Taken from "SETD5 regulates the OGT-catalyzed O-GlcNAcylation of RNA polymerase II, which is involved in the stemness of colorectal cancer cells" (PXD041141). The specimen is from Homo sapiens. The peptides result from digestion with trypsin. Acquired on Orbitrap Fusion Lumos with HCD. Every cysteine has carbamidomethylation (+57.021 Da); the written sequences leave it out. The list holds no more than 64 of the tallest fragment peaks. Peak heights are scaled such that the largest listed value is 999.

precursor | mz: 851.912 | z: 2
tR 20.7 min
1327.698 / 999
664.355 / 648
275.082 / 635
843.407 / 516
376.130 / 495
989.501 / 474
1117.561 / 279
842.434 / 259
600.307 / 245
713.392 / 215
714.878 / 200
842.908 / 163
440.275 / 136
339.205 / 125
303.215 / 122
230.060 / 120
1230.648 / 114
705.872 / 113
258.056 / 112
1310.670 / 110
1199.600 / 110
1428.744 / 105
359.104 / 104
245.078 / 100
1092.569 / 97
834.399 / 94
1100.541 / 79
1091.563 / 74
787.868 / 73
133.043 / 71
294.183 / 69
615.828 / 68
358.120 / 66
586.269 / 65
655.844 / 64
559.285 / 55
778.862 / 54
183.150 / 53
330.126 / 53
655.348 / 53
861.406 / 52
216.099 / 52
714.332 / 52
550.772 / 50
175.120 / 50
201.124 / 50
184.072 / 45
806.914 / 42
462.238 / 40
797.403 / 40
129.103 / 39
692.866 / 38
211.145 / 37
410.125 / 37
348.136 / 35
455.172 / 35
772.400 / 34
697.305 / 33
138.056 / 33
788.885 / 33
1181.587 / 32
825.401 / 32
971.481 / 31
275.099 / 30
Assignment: CNTPLQFELCHRK
How sure: almost certain, 99%
Modified residues: only the fixed ones; Molecular formula: C72H115N23O21S2; Calculated monoisotopic mass: 1701.8079 Da; Intensity explained: 84%; Cleavages seen: 11 of 12; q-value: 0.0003; Protein match: Histone-lysine N-methyltransferase SETD5 (SETD5, Q9C0A6); Location: 901-913; Observed mass: 1701.809 Da; Order not shown by the fragments: C1-N2
Identified fragments:
y2 303.215
y3 440.275
y4 600.307
y5 713.392
y6 842.434
y7 989.501
y8 1117.561
y8++ 559.285
y9 1230.648
y9++ 615.828
y10 1327.698
y10++ 664.355
y11 1428.744
y11++ 714.878
b2 275.082
b3 376.130
b5 586.269
b6 714.332
b12++ 778.862
y1-H2O 129.103
y6-NH3 825.401
y8-NH3 1100.541
y8-NH3++ 550.772
y10-NH3 1310.670
y10-H2O++ 655.348
y10-NH3++ 655.844
y11-H2O++ 705.872
b2-NH3 258.056
b3-H2O 358.120
b3-NH3 359.104
b4-H2O 455.172
b6-NH3 697.305
a1 133.043
a3 348.136
prec-H2O++ 842.908
prec-NH3++ 843.407
PL-CO internal 183.150
PL internal 211.145
NT internal 216.099
PLQ internal 339.205